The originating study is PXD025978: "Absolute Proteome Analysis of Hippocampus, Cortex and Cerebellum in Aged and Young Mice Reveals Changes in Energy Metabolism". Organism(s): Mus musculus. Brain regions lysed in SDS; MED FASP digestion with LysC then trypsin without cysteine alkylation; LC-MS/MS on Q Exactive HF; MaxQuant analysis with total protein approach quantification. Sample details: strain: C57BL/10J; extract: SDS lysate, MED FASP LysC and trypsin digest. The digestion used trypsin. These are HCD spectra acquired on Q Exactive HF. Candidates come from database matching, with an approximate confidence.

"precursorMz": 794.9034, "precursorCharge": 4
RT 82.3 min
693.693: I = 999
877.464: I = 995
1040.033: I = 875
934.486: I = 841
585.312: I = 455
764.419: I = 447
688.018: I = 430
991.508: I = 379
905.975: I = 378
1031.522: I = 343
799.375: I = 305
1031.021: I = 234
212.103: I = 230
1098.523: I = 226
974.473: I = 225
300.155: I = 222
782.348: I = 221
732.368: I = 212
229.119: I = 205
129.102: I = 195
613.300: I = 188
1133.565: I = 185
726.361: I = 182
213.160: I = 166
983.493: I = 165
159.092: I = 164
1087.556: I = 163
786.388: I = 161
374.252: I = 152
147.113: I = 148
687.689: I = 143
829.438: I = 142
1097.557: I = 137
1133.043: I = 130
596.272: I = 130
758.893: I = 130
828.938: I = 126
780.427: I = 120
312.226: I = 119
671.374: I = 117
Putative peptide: IDAAQNWLADPNGGPEGEEQIRGALAEARK
ID confidence: almost certain, 99%
Alternatives: -
Elemental formula: C135H214N42O47
Error: +6.2 ppm
Explained intensity: 78%
Source protein: Vinculin (Vcl, Q64727)
Protein's organism: Mus musculus
Order not fixed by the main ion series: I1-D2, A4-N6, L8-A9, G17-E27, A28-R29
What each peak is: 147.113 is y1; 374.252 is y3; 764.419 is y14++; 828.938 is y15++; 877.464 is y16++; 585.312 is y16+++; 905.975 is y17++; 934.486 is y18++; 991.508 is y19++; 1040.033 is y20++; 693.693 is y20+++; 1097.557 is y21++; 229.119 is b2; 300.155 is b3; 613.300 is b6; 799.375 is b7; 983.493 is b9; 1098.523 is b10; 129.102 is y1-H2O; 1031.021 is y20-H2O++; 1031.522 is y20-NH3++; 596.272 is b6-NH3; 782.348 is b7-NH3; 212.103 is internal PN; 159.092 is Imm-W; 829.438 is y15++ isotope